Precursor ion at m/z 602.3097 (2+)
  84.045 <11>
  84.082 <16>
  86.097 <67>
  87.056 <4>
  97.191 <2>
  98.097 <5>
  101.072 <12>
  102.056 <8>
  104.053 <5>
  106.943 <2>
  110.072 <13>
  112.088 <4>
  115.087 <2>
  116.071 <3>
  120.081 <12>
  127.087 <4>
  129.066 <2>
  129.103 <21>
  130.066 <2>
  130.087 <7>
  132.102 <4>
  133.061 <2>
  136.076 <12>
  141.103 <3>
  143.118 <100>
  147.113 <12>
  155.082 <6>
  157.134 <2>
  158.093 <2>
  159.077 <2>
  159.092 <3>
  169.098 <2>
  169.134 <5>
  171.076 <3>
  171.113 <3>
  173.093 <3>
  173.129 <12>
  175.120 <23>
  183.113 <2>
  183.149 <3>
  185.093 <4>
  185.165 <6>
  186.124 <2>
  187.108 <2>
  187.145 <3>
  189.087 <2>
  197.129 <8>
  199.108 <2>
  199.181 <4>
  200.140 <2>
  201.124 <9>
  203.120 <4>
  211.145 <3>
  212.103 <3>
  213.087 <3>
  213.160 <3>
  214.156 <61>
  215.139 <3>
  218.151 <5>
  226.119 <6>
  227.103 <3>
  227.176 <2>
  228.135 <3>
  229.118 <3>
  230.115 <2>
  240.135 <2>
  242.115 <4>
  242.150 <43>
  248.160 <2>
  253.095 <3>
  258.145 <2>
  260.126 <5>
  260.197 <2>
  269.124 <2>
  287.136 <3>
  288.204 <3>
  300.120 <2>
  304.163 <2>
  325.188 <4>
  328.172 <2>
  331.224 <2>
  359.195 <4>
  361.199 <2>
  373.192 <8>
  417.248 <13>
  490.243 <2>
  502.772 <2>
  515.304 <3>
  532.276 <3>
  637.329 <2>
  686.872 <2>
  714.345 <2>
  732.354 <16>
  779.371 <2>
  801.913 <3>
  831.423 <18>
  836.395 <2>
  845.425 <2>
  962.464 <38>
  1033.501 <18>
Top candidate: (+57.02)-LAMVEADLER 85%
Chemical formula: C50H86N14O18S
Precursor error: +6.9 ppm
Bond coverage: 8 of 9
Measured neutral mass: 1202.605 Da
Fragment ions: immonium E-H2O 84.045, immonium L/I 86.097, immonium E 102.056, immonium M 104.053, immonium R-NH3 112.088, a(1) 143.118, y(1)-NH3 158.093, b(1) 171.113, y(1) 175.120, int VE-CO 201.124, a(2) 214.156, int VE 229.118, b(2) 242.150, y(2)-NH3 287.136, y(2) 304.163, b(3) 373.192, y(3) 417.248, y(4) 532.276, y(6)-H2O 714.345, y(6) 732.354, y(7) 831.423, y(8) 962.464, y(9) 1033.501

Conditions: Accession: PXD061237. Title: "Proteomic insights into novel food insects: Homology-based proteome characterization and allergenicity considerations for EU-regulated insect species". Six edible insect species were profiled by nanoflow LC-MS/MS to build homology-based protein databases and detect allergens. The design compares species rather than treatments. Experimental condition: material: dried whole insect powder. Proteolysis: trypsin. Measurements were performed with Q Exactive HF as the instrument.